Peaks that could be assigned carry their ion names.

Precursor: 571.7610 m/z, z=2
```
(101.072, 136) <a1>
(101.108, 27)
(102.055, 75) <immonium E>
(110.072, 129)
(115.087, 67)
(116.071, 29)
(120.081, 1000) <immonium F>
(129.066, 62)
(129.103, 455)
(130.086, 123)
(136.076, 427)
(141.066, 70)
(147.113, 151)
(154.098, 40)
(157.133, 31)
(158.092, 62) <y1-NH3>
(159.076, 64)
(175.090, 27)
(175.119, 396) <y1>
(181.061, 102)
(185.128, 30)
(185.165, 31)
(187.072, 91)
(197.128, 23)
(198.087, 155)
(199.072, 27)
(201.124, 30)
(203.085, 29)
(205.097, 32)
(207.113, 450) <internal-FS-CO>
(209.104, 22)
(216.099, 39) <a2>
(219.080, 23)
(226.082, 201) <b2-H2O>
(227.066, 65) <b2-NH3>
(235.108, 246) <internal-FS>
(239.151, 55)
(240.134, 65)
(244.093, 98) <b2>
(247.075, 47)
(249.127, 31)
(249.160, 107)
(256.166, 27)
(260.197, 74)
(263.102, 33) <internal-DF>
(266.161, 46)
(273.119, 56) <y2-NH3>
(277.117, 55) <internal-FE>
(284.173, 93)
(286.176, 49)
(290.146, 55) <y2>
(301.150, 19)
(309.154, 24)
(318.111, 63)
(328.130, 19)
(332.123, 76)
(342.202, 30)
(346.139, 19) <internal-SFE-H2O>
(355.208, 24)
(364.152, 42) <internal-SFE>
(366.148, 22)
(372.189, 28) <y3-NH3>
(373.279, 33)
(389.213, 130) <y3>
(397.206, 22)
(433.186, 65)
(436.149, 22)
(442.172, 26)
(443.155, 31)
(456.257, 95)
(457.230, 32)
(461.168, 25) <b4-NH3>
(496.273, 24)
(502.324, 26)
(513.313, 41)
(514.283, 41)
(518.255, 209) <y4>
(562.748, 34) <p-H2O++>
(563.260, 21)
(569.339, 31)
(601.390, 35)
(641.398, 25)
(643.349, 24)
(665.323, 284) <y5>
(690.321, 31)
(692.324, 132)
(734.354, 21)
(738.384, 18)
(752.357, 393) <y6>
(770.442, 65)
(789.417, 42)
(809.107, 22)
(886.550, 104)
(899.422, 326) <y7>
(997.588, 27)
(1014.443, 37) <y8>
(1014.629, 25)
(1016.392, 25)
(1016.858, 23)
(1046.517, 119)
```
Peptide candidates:
1. QDFSFEVDR (prob. 99%)
Modifications: none; Theoretical neutral mass: 1141.5040 Da; From protein: Beta sliding clamp (dnaN, S5ZL25); Location: 252-260; Order not fixed by the main ion series: none
Further peaks fit a co-eluting peptide: ADMAYIGAEGYITAHK/3 at m/z 570.94, with y1 = 147.113; b2 = 187.072; y2 = 284.173; b3 = 318.111; y3 = 355.208; y4 = 456.257; y5 = 569.339; y10 = 1046.517

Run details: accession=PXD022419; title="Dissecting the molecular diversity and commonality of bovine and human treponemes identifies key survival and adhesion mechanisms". Recorded for this sample: organism: Treponema pedis; material: cell pellet. Digestion enzyme: trypsin. Spectra from Q Exactive.